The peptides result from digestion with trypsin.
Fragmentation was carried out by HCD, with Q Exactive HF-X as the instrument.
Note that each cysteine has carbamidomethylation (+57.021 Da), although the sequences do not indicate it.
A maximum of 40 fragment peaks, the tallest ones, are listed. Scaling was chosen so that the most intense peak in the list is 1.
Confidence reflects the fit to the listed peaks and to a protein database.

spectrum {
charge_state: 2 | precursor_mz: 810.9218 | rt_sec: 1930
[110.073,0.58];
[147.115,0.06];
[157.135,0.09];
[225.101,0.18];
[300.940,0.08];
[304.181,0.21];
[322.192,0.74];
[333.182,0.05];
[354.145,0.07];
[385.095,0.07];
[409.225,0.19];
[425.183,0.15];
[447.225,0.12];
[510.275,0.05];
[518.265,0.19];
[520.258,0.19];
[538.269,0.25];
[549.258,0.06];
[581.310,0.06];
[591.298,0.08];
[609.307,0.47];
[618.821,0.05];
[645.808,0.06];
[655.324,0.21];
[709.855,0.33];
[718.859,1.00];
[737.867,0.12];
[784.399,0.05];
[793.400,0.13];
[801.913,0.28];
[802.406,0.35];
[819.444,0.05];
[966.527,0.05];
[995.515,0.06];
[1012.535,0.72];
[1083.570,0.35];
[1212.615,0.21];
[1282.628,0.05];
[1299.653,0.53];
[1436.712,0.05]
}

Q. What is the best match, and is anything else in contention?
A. AIHSEAPIFHANGEK [99%]

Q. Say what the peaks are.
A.
imm(H)	110.073
y1	147.115
a2	157.135
internal-HS	225.101
b3-H2O	304.181
b3	322.192
y3	333.182
internal-HSE	354.145
b4	409.225
internal-HSEA	425.183
y4	447.225
a5	510.275
y5	518.265
b5-H2O	520.258
b5	538.269
a6	581.310
b6-H2O	591.298
b6	609.307
y6	655.324
y13-H2O²⁺	709.855
y13²⁺	718.859
b14²⁺	737.867
parent-H2O²⁺	801.913
parent-NH3²⁺	802.406
b8	819.444
y9-NH3	995.515
y9	1012.535
y10	1083.570
y11	1212.615
y12-NH3	1282.628
y12	1299.653
y13	1436.712

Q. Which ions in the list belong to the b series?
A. b3, b4, b5, b6, b8 and b14.